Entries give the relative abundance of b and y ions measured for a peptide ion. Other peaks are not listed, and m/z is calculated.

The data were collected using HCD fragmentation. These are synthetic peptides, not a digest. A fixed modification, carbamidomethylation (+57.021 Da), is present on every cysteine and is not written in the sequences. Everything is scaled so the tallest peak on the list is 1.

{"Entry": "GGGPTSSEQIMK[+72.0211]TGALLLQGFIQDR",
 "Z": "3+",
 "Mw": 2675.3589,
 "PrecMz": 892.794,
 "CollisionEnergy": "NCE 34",
 "moz": [175.12, 418.20, 531.29, 623.29, 678.36, 702.33, 735.38, 863.44, 914.42, 976.52, 1045.46, 1089.61, 1202.69, 1431.80],
 "intensity": [0.32, 0.16, 0.20, 0.18, 0.25, 0.17, 0.99, 0.96, 0.22, 1.00, 0.21, 0.47, 0.18, 0.12],
 "ion": ["y1", "y3", "y4", "b12++", "y5", "b14++", "y6", "y7", "b10", "y8", "b11", "y9", "y10", "y13"]}

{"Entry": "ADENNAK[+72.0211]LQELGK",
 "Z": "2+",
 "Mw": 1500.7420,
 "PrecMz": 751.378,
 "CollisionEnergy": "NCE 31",
 "moz": [147.11, 187.07, 204.13, 317.22, 344.21, 446.26, 528.75, 544.20, 574.32, 615.24, 687.40, 715.86, 815.35, 887.52, 928.44, 958.56, 1072.60, 1185.54, 1186.64, 1298.62, 1315.69],
 "intensity": [0.56, 0.36, 1.00, 0.49, 0.03, 0.32, 0.02, 0.25, 0.57, 0.10, 0.56, 0.06, 0.10, 0.73, 0.05, 0.30, 0.18, 0.04, 0.09, 0.07, 0.01],
 "ion": ["y1", "b2", "y2", "y3", "y6++", "y4", "b9++", "b5", "y5", "b6", "y6", "y12++", "b7", "y7", "b8", "y8", "y9", "b10", "y10", "b11", "y11"]}

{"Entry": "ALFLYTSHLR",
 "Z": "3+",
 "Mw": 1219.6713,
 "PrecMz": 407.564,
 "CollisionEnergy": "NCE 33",
 "moz": [175.12, 185.13, 213.13, 256.65, 288.20, 307.17, 332.20, 388.71, 425.26, 512.29, 613.34, 776.40, 889.49],
 "intensity": [0.54, 0.19, 0.05, 0.04, 0.14, 0.10, 0.04, 0.08, 0.13, 0.44, 0.80, 1.00, 0.21],
 "ion": ["y1", "b2", "y3++", "y4++", "y2", "y5++", "b3", "y6++", "y3", "y4", "y5", "y6", "y7"]}

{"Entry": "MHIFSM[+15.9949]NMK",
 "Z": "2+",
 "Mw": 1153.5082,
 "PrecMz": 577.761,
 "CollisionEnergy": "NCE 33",
 "moz": [147.11, 269.11, 278.15, 382.19, 392.20, 512.24, 529.26, 539.23, 616.29, 626.26, 763.33, 773.33, 877.37, 886.42, 1023.48],
 "intensity": [0.34, 1.00, 0.03, 0.30, 0.06, 0.14, 0.03, 0.04, 0.02, 0.10, 0.02, 0.30, 0.06, 0.30, 0.03],
 "ion": ["y1", "b2", "y2", "b3", "y3", "y8++", "b4", "y4", "b5", "y5", "b6", "y6", "b7", "y7", "y8"]}

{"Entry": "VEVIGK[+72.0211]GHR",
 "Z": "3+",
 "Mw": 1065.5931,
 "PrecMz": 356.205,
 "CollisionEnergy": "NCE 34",
 "moz": [156.59, 175.12, 185.10, 229.12, 285.16, 312.18, 313.67, 328.19, 369.20, 370.21, 419.75, 569.32, 626.34, 739.42, 838.49],
 "intensity": [0.01, 0.27, 0.01, 0.21, 0.04, 0.06, 0.08, 0.01, 0.26, 0.04, 0.01, 0.09, 1.00, 0.34, 0.01],
 "ion": ["y2++", "y1", "y3++", "b2", "y4++", "y2", "y5++", "b3", "y3", "y6++", "y7++", "y4", "y5", "y6", "y7"]}

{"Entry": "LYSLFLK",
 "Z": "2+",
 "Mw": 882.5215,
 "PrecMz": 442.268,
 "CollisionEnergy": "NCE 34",
 "moz": [147.11, 260.20, 277.15, 364.19, 407.27, 520.35, 607.38, 770.44],
 "intensity": [0.54, 0.70, 0.13, 0.29, 0.53, 0.19, 1.00, 0.47],
 "ion": ["y1", "y2", "b2", "b3", "y3", "y4", "y5", "y6"]}

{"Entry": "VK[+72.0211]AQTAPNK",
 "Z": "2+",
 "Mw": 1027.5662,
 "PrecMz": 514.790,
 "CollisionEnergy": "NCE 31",
 "moz": [147.11, 261.16, 300.19, 336.19, 358.21, 365.20, 371.23, 429.25, 441.74, 465.26, 499.29, 530.29, 600.34, 658.35, 671.37, 729.39, 929.51],
 "intensity": [0.17, 0.08, 0.55, 0.01, 0.69, 0.01, 0.13, 0.13, 0.01, 0.14, 0.02, 0.14, 0.01, 0.15, 0.04, 1.00, 0.20],
 "ion": ["y1", "y2", "b2", "b6++", "y3", "y7++", "b3", "y4", "b8++", "y8++", "b4", "y5", "b5", "y6", "b6", "y7", "y8"]}